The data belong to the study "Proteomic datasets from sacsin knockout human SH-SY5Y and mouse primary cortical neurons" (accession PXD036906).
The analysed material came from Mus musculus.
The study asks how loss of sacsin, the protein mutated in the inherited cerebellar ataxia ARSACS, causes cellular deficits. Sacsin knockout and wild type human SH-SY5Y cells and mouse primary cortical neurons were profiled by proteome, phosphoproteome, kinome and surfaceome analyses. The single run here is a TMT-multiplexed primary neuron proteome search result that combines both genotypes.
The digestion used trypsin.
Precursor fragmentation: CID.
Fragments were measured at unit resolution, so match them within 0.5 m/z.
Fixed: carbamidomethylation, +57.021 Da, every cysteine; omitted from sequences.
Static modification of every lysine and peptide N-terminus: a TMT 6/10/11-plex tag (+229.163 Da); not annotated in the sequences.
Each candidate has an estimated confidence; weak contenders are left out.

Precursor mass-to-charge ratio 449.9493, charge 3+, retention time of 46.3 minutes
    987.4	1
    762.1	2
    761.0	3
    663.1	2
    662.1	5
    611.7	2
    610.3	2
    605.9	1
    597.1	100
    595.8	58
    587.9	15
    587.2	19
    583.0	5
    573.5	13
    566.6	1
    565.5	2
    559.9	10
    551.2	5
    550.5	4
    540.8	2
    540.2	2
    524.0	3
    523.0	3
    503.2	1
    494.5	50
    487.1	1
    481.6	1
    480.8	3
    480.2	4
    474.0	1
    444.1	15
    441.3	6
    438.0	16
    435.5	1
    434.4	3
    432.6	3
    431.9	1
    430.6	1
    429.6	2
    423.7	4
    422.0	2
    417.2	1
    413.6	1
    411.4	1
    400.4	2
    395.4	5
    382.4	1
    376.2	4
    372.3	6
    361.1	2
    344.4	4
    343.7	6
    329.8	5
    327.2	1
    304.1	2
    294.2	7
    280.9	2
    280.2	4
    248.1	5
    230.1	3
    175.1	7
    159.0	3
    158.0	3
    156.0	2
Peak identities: y1 at 175.1 | y5 at 662.1 | b2^2 at 343.7 | b4^2 at 438.0 | b5^2 at 494.5 | y1-NH3 at 158.0 | b6^2 or b1 at 587.2 | precursor-H2O^3 at 444.1 | immonium W at 159.0 | y5 isotope at 663.1
Putative peptide: KVGMLWR
Posterior probability: 0.99
Mods: only the fixed ones | Monoisotopic mass: 1346.8262 Da | Precursor mass error: -0.1 ppm | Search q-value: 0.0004 | Residues the ladder does not order: K1-V2, G3-M4